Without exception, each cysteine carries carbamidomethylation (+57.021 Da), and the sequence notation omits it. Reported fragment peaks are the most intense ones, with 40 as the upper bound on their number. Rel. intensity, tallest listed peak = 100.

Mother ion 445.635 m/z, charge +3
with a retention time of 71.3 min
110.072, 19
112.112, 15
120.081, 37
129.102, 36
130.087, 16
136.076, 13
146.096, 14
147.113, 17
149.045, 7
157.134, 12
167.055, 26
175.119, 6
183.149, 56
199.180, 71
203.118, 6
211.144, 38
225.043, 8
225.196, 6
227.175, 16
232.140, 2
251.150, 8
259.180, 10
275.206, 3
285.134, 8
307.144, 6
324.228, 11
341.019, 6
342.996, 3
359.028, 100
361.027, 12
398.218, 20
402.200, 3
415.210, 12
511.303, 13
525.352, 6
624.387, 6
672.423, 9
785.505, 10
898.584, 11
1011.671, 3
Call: IIPLIIFHLKK
Certainty: 99%
Alternative assignments: n/a
Mods: none
Monoisotopic mass: 1333.8850 Da
Explained intensity: 44%
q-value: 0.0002
Measured neutral mass: 1333.883 Da
Order not shown by the fragments: H8-L9
Peak identities:
- 110.072: H immonium
- 120.081: F immonium
- 129.102: y1-H2O+
- 130.087: y1-NH3+
- 147.113: y1+
- 199.180: a2+
- 227.175: b2+
- 275.206: y2+
- 324.228: b3+
- 398.218: internal IFH
- 511.303: internal IIFH
- 525.352: y4+
- 672.423: y5+
- 785.505: y6+
- 898.584: y7+
- 1011.671: y8+

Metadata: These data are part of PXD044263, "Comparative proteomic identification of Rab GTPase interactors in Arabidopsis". Organism(s): Arabidopsis thaliana. Recorded for this sample: strain: Col-0; material: roots; treatment: naphthyl acetic acid; dose: 5 µM; time: 3 days after treatment (17 days growth); medium: 0.3x Murashige and Skoog, 1% sucrose, liquid; extract: anti-GFP co-immunoprecipitation of crosslinked microsomes. Digest: trypsin. MS used: Q Exactive.